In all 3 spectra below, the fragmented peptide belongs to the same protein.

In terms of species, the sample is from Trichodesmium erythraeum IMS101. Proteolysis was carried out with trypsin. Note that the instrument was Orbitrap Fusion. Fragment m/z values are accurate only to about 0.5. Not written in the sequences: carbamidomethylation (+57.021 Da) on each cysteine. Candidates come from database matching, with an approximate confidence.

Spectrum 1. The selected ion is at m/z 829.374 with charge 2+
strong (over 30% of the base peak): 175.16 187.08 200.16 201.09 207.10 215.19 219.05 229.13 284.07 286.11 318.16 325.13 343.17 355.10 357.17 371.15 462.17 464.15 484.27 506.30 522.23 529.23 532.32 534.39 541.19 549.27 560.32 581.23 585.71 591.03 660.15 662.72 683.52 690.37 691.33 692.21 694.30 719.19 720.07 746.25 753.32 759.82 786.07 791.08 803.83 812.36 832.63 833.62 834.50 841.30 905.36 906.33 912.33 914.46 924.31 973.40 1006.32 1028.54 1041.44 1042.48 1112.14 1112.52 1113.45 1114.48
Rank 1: DLGLM[Oxidation]AEAYESWEK [0.99]
What each peak is: y4 549.27 | a2 201.09 | b3 286.11 | b2 229.13 | y9 1112.52 | y7 912.33 | y3 462.17 | y6 841.30 | y9 isotope 1113.45 | y8 1041.44 | b7 746.25

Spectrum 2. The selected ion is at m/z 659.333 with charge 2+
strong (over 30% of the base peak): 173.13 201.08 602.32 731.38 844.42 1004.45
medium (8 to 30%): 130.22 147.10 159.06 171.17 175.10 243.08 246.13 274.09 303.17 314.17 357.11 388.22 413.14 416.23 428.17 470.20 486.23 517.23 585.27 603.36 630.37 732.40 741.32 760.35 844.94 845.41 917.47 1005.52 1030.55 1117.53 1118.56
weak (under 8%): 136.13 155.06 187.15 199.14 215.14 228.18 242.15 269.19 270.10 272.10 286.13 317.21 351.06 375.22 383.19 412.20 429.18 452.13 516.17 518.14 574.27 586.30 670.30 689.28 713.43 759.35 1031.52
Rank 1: AESWLEWLQR [0.99]
What each peak is: y5 731.38 | a2 173.13 | b2 201.08 | y6 844.42 | y4 602.32 | y8 1117.53 | y5 isotope 732.40 | Imm-W 159.06 | y8 isotope 1118.56 | y3 416.23 | y1 175.10 | y7 1030.55 | y4-NH3 585.27 | y4 isotope 603.36 | y2 303.17 | y7 isotope 1031.52 | y5-H2O 713.43 | b3-H2O 270.10 | y2-NH3 286.13 | y4-NH3 isotope 586.30

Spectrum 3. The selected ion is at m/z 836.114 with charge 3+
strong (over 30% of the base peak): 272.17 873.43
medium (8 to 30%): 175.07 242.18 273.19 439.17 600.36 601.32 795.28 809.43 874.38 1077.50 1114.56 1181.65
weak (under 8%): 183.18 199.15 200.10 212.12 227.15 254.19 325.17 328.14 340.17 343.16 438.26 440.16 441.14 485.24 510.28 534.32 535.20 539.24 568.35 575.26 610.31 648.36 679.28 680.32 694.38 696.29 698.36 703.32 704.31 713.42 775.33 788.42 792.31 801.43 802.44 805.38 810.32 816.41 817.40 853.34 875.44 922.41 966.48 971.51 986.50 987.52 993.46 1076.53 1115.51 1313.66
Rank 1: LQENPNLLATVAQQLGIQTSDPR [0.99]
What each peak is: y2 272.17 | y8 873.43 | y8 isotope 874.38 | y1 175.07 | b2 242.18 | b7 809.43 | y10 1114.56 | b10-NH3 1077.50 | y6 703.32 | y9 986.50 | b9 993.46 | y5 575.26 | b4 485.24 | b7 isotope 810.32 | b8 922.41 | b15^2+ 817.40 | b6-NH3 679.28 | b18^2+ 966.48 | b10-H2O 1076.53 | y12 1313.66 | y10 isotope 1115.51 | b6 696.29 | y7 816.41 | a3 343.16 | y2-H2O 254.19

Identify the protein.
Tetratricopeptide TPR_2 (Tery_2742, Q110Z8).

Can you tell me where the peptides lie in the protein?
AESWLEWLQR (78-87), LQENPNLLATVAQQLGIQTSDPR (176-198), DLGLMAEAYESWEK (370-383).

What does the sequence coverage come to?
The peptides include 47 of the 390 residues of the protein (12%).